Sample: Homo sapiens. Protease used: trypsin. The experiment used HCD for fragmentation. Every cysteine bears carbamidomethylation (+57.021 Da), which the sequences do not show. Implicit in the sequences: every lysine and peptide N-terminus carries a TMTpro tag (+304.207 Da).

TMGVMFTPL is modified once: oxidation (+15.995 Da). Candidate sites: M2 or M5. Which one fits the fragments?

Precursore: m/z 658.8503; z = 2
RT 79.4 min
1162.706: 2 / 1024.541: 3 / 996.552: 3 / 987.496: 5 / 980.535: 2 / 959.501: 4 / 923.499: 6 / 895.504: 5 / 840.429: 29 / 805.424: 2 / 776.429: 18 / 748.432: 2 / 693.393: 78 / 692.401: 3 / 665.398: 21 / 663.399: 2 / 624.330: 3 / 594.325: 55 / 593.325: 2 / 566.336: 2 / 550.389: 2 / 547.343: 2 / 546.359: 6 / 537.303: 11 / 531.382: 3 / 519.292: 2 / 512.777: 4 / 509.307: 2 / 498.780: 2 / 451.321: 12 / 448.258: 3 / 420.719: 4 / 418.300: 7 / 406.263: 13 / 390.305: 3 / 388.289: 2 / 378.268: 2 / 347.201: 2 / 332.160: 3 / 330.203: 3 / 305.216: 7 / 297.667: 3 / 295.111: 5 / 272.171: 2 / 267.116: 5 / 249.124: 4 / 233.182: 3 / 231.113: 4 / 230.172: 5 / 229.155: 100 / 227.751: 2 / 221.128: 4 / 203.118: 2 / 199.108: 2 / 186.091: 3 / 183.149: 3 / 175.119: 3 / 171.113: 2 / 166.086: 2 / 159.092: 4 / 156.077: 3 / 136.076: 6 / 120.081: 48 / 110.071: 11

With the modification on M5 there is a fit to b2 at 537.303, b3 at 594.325 and b4 at 693.393; with it on M2 there is not. Position of the modification: M5. Written out: TMGVM[+15.9949]FTPL.

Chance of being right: 99%
What each peak is: 229.16 y2, 693.39 b4, 594.33 b3, 120.08 imm(F), 840.43 b5, 665.40 a4, 776.43 b5-CH4SO, 406.26 b1, 537.30 b2, 305.22 intact tag, 923.50 b6-CH4SO, 295.11 int. M[+15.9949]F, 987.50 b6, 267.12 int. M[+15.9949]F-CO, 249.12 int. FT, 221.13 int. FT-CO, 231.11 int. FT-H2O, 959.50 a6, 330.20 y3, 1024.54 b7-CH4SO, 509.31 a2, 171.11 int. TP-CO, 519.29 b2-H2O, 199.11 int. TP, 378.27 a1, 566.34 a3